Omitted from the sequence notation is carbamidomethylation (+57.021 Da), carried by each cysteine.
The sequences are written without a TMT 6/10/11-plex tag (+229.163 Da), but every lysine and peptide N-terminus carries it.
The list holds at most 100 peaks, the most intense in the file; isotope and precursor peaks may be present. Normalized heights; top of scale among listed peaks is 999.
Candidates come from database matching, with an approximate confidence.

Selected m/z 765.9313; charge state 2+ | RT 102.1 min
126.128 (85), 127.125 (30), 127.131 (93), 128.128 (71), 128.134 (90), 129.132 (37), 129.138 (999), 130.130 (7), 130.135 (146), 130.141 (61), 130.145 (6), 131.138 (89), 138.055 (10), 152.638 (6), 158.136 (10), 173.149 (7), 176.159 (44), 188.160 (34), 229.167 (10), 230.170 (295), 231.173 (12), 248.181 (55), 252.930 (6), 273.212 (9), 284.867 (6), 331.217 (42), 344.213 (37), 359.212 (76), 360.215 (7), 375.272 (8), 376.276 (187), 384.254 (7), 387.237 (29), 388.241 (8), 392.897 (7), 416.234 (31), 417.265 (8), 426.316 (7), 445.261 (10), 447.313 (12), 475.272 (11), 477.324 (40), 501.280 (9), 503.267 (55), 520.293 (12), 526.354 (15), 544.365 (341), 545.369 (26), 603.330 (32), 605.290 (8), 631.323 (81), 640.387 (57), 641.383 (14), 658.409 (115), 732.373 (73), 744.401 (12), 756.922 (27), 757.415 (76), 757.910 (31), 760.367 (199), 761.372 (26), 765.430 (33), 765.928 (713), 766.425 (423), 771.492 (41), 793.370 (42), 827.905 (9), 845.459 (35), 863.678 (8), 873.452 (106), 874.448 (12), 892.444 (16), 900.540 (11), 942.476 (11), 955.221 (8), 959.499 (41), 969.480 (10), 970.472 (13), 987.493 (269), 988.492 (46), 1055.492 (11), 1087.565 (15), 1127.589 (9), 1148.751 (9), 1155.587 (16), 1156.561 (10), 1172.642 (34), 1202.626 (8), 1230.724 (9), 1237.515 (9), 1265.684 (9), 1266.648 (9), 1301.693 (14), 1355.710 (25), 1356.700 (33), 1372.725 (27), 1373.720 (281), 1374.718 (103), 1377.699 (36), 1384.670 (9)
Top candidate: EGSQELNPAK (prob. 0.99)
Modified residues: only the fixed ones
Formula: C60[13C]8H113N15[15N]2O22
Theoretical neutral mass: 1529.8455 Da
Precursor error: +1.7 ppm
Matched intensity: 81%
Bond coverage: 9 of 9
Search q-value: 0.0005
Protein: Cadherin-17 (CDH17, Q12864)
Stretches of unproven order: none
Annotation:
y1	376.276
y2	447.313
y3	544.365
y4	658.409
y5	771.492
y6	900.540
y9	1172.642
b1	359.212
b2	416.234
b3	503.267
b4	631.323
b5	760.367
b6	873.452
b7	987.493
b9	1155.587
y3-18	526.354
y4-17	641.383
b7-18	969.480
b7-17	970.472
a1	331.217
a3	475.272
a4	603.330
a5	732.373
a6	845.459
a7	959.499
a9	1127.589
parent-18^2	756.922
parent-17^2	757.415
parent^2	765.928
cleaved tag	230.170
reporter ion	126.128
reporter ion	127.125
reporter ion	127.131
reporter ion	128.128
reporter ion	128.134
reporter ion	129.132
reporter ion	129.138
reporter ion	130.130
reporter ion	130.135
reporter ion	130.141
reporter ion	130.145
reporter ion	131.138
cleaved tag iso1	231.173
b1 iso1	360.215
y3 iso1	545.369
parent-17^2 iso1	757.910
b5 iso1	761.372
parent^2 iso1	766.425
b6 iso1	874.448
b7 iso1	988.492

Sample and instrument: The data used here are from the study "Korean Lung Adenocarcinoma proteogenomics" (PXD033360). Taxonomy: Homo sapiens. Sample conditions: material: lung tissue; clinical group: never-smoker lung adenocarcinoma without EGFR or ALK alteration; extract: tryptic peptides, high-pH reversed-phase fraction, global proteome; fraction: 23. The digestion used trypsin. The mass spectrometer used was Q Exactive, with HCD as the fragmentation method.